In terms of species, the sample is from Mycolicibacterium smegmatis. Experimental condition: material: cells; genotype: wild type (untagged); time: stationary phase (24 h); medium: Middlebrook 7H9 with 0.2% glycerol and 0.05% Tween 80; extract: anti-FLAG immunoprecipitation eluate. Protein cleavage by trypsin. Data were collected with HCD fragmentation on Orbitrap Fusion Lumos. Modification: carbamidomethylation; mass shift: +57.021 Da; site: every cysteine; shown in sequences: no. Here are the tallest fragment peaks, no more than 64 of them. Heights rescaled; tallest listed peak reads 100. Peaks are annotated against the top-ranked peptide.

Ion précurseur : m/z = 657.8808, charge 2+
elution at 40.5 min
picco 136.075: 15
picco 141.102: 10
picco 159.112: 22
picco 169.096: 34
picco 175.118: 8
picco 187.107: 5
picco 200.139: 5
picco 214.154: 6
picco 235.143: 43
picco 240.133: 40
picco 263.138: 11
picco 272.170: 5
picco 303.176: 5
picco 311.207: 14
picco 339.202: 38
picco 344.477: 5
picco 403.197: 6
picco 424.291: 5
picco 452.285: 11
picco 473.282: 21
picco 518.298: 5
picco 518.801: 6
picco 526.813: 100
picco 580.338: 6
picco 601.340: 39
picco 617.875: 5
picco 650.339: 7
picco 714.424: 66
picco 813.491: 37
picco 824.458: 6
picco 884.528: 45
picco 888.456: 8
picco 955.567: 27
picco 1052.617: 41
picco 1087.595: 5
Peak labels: immonium Y (136.075) | int. PA-CO (141.102) | int. PA (169.096) | y1 (175.118) | a2 (235.143) | int. PAA (240.133) | b2 (263.138) | y2 (303.176) | int. VPAA (339.202) | int. PAAVI (452.285) | y4 (473.282) | y10-NH3^2+ (518.298) | y10-NH3^2+ M+1 (518.801) | y10^2+ (526.813) | b7 (714.424) | y7 (813.491) | b8-H2O (824.458) | y8 (884.528) | y9 (955.567) | y10 (1052.617)
Putative peptide: YVPAAVIQAVQR
Certainty: 99%
PTMs: none
Cleavages seen: 8 of 11
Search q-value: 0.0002
Protein: RemO protein (MSMEG_4962, A0R226)
Protein's organism: Mycolicibacterium smegmatis
Neutral mass: 1313.747 Da
Order not shown by the fragments: Y1-V2, V6-I7, A9-V10